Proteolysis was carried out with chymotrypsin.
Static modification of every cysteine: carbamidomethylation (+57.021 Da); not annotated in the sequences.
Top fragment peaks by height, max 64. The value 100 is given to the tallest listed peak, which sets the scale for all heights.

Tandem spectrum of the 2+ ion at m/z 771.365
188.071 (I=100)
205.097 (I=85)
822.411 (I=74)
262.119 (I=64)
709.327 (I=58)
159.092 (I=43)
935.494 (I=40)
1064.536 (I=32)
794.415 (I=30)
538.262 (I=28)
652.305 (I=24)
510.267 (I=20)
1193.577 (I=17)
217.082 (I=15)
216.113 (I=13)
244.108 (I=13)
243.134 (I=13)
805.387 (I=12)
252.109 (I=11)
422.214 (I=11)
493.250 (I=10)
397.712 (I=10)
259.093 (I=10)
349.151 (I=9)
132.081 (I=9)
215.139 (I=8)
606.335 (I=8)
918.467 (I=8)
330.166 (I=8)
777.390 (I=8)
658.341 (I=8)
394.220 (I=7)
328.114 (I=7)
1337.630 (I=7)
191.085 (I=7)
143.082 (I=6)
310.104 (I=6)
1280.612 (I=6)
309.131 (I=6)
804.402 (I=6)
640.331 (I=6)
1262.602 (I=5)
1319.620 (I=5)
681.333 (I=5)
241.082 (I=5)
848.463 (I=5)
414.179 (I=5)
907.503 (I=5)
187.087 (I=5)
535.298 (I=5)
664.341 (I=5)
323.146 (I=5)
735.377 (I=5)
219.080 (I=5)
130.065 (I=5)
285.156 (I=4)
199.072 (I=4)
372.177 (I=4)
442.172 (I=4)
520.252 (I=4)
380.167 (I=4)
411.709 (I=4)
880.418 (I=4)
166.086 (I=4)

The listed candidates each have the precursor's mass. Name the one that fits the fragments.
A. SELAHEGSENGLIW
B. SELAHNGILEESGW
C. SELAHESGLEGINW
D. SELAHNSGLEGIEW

Answer B: SELAHNGILEESGW.

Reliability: secure
What each peak is:
  205.097 y_1
  822.411 b_8
  262.119 y_2
  709.327 b_7
  159.092 imm(W)
  935.494 b_9
  1064.536 b_10
  794.415 a_8
  538.262 b_5
  652.305 b_6
  510.267 a_5
  1193.577 b_11
  217.082 b_2
  244.108 y_2-H2O
  243.134 int. EL
  805.387 b_8-NH3
  252.109 int. HN
  422.214 int. HNGI
  259.093 int. EE
  349.151 y_3
  215.139 int. EL-CO
  918.467 b_9-NH3
  330.166 b_3
  1337.630 b_13
  1280.612 b_12
  309.131 int. HNG
  804.402 b_8-H2O
  1262.602 b_12-H2O
  1319.620 b_13-H2O
  681.333 a_7
  241.082 int. EE-H2O
  907.503 a_9
  187.087 y_1-H2O
  323.146 int. AHN
  285.156 int. NGI
  199.072 b_2-H2O
  372.177 int. LEE
  520.252 b_5-H2O
  380.167 int. AHNG
  411.709 b_8^2+